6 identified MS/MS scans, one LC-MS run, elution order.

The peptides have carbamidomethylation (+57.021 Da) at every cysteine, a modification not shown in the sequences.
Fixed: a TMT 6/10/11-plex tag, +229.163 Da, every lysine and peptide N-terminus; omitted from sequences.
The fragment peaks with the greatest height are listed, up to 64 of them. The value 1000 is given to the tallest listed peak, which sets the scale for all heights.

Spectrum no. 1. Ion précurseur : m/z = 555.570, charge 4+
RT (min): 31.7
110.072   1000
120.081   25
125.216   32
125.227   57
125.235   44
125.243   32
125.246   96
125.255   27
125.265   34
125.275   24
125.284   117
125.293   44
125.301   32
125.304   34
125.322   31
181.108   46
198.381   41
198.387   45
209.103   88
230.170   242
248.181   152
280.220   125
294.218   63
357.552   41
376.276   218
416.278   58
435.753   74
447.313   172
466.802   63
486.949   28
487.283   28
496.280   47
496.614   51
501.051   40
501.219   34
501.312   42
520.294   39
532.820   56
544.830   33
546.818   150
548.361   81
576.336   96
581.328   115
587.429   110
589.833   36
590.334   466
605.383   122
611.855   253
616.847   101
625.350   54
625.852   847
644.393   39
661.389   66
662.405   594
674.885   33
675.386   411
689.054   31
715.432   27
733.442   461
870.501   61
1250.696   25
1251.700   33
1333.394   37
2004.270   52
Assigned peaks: 110.07 is imm(H), 120.08 is imm(F), 181.11 is int HA-CO, 209.10 is int HA, 230.17 is intact tag, 294.22 is b1^2+, 376.28 is y1, 416.28 is b3^2+, 435.75 is y7^2+, 447.31 is y2, 466.80 is b4^2+, 496.28 is b9^3+, 496.61 is b9^3+ 13C, 546.82 is b5^2+, 548.36 is y3, 581.33 is b6-H2O^2+, 587.43 is b1, 590.33 is b6^2+, 605.38 is y4, 616.85 is b7-H2O^2+, 625.85 is b7^2+, 644.39 is y5-H2O, 662.41 is y5, 675.39 is b8^2+, 715.43 is y6-H2O, 733.44 is y6, 870.50 is y7, 1250.70 is b7, 1251.70 is b7 13C
Candidate: KPFTCSAVHAGGTAK, 0.99
Residues whose order the peaks leave open: P2-F3

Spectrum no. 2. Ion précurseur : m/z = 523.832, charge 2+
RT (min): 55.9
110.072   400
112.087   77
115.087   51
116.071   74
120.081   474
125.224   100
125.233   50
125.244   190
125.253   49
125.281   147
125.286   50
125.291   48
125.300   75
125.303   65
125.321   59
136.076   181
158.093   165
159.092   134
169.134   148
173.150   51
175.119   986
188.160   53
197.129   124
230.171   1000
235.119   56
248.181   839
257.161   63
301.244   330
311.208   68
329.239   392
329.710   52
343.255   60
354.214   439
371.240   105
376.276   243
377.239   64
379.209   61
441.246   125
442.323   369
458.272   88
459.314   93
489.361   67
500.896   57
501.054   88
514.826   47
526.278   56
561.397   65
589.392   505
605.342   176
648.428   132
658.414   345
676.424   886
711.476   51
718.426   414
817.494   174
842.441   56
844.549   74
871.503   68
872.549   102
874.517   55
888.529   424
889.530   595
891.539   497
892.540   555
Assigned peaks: 112.09 is imm(R-NH3), 120.08 is imm(F), 158.09 is y1-NH3, 169.13 is int PV-CO, 175.12 is y1, 197.13 is int PV, 230.17 is intact tag, 257.16 is y2-NH3, 301.24 is a1, 329.24 is b1, 354.21 is y3-NH3, 371.24 is y3, 441.25 is y4-NH3, 442.32 is b2, 458.27 is y4, 514.83 is prec-H2O^2+, 561.40 is a3, 589.39 is b3, 605.34 is y5, 648.43 is a4, 658.41 is b4-H2O, 676.42 is b4, 718.43 is y6, 844.55 is a6, 872.55 is b6
Candidate: VLFSPVR, 0.98
Residues whose order the peaks leave open: P5-V6

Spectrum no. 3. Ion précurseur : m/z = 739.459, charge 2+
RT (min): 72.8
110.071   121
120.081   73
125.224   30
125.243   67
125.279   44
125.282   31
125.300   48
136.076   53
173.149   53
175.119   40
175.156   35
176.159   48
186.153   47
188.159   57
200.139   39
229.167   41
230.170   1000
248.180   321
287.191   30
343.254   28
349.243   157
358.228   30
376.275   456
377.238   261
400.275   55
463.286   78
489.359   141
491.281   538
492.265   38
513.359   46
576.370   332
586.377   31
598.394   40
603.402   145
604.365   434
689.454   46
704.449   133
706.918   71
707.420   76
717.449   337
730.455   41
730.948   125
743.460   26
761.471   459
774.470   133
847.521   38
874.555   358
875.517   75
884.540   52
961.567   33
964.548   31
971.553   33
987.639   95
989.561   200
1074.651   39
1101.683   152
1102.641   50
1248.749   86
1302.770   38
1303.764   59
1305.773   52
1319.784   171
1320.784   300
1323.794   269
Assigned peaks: 120.08 is imm(F), 230.17 is intact tag, 349.24 is a1, 376.28 is y1, 377.24 is b1, 463.29 is a2, 489.36 is y2, 491.28 is b2, 576.37 is a3, 586.38 is y3-NH3, 603.40 is y3, 604.37 is b3, 689.45 is a4, 704.45 is y4, 717.45 is b4, 730.46 is prec-H2O^2+, 730.95 is prec-NH3^2+, 743.46 is y5-H2O, 761.47 is y5, 774.47 is b5, 847.52 is a6, 874.56 is y6, 875.52 is b6, 961.57 is a7, 971.55 is b7-H2O, 987.64 is y7, 989.56 is b7, 1074.65 is a8, 1101.68 is y8, 1102.64 is b8
Candidate: FNILGTNIK, 0.99
Source protein: Signal transducer and activator of transcription (STAT1, A0A8C5FJ11) | Organism: Gadus morhua | Residues whose order the peaks leave open: none

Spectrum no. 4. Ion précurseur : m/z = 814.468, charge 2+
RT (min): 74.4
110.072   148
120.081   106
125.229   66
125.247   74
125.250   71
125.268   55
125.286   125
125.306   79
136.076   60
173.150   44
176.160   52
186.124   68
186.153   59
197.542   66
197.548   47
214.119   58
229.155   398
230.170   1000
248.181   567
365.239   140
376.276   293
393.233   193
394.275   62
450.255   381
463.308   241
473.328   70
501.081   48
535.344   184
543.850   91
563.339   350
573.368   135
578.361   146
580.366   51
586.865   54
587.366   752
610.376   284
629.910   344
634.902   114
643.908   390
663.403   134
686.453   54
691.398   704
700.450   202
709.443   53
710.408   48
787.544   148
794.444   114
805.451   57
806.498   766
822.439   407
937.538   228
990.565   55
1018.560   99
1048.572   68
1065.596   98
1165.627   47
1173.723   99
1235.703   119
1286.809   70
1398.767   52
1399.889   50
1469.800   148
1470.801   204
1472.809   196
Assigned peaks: 120.08 is imm(F), 136.08 is imm(Y), 230.17 is intact tag, 365.24 is a1, 376.28 is y1, 393.23 is b1, 450.26 is b2, 463.31 is y2, 535.34 is a3, 563.34 is b3, 610.38 is y3, 663.40 is a4, 691.40 is b4, 709.44 is y4, 794.44 is a5, 806.50 is y5, 822.44 is b5, 937.54 is y6, 990.57 is a7, 1018.56 is b7, 1048.57 is y7-NH3, 1065.60 is y7, 1165.63 is b8, 1235.70 is y9
Candidate: YGIQMPVFSK, 0.99
Source protein: IQ motif containing GTPase activating protein 2 (IQGAP2, A0A8C5AXI6) | Organism: Gadus morhua | Residues whose order the peaks leave open: none

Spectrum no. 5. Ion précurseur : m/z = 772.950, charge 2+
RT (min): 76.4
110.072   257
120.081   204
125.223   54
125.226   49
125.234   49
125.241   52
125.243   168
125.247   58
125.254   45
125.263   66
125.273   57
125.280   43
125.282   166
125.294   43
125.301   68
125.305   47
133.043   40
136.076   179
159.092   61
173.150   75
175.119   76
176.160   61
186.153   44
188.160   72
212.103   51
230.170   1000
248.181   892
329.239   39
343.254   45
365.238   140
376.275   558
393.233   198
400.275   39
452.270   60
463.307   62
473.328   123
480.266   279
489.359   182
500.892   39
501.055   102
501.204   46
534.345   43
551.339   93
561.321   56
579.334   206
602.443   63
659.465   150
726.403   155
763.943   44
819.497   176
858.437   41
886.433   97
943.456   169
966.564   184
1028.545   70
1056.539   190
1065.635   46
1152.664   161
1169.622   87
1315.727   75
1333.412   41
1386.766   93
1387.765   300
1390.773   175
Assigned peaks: 120.08 is imm(F), 133.04 is imm(C(cam)), 136.08 is imm(Y), 230.17 is intact tag, 365.24 is a1, 376.28 is y1, 393.23 is b1, 452.27 is a2, 480.27 is b2, 489.36 is y2, 551.34 is a3, 561.32 is b3-H2O, 579.33 is b3, 602.44 is y3, 659.47 is y4, 726.40 is b4, 763.94 is prec-H2O^2+, 819.50 is y5, 858.44 is a5, 886.43 is b5, 943.46 is b6, 966.56 is y6, 1028.55 is a7, 1056.54 is b7, 1065.64 is y7, 1152.66 is y8, 1169.62 is b8
Candidate: YSVFCGLIK, 0.99
Source protein: Eukaryotic translation initiation factor 3 subunit M (EIF3M, A0A8C5CBM6) | Organism: Gadus morhua | Residues whose order the peaks leave open: none

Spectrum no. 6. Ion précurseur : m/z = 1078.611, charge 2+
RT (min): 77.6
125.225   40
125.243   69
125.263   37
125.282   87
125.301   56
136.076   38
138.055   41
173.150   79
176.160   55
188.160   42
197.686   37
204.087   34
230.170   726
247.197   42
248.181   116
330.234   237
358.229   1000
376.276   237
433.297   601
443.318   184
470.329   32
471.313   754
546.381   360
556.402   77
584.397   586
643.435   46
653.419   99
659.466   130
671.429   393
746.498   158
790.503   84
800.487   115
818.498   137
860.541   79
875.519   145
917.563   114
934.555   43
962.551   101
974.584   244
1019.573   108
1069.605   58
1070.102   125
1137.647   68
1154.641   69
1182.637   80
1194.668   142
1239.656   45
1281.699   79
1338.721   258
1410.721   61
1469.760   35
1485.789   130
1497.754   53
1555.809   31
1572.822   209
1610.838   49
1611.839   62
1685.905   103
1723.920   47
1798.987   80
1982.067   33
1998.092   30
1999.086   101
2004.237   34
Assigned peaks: 136.08 is imm(Y), 230.17 is intact tag, 330.23 is a1, 358.23 is b1, 376.28 is y1, 433.30 is y2, 443.32 is a2, 471.31 is b2, 546.38 is y3, 556.40 is a3, 584.40 is b3, 643.44 is a4, 653.42 is b4-H2O, 659.47 is y4, 671.43 is b4, 746.50 is y5, 790.50 is a5, 800.49 is b5-H2O, 818.50 is b5, 860.54 is y6, 875.52 is b6, 917.56 is y7, 934.56 is a7, 962.55 is b7, 974.58 is y8, 1019.57 is b8, 1069.61 is prec-H2O^2+, 1070.10 is prec-NH3^2+, 1137.65 is y9, 1154.64 is a9, 1182.64 is b9, 1194.67 is y10, 1239.66 is b10, 1281.70 is y11, 1338.72 is y12, 1410.72 is b12, 1469.76 is a13, 1485.79 is y13, 1497.75 is b13, 1555.81 is y14-NH3, 1572.82 is y14, 1610.84 is b14, 1611.84 is b14 13C, 1685.91 is y15, 1723.92 is b15, 1798.99 is y16
Candidate: QILSFGSGYGGNSLLGK, 0.99
Residues whose order the peaks leave open: none

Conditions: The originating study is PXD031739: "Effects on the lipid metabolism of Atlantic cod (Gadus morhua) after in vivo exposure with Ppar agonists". Taxon: Gadus morhua. Experimental condition: material: liver. Digestion of the proteins employed trypsin. Acquisition details: instrument Q Exactive, fragmentation HCD.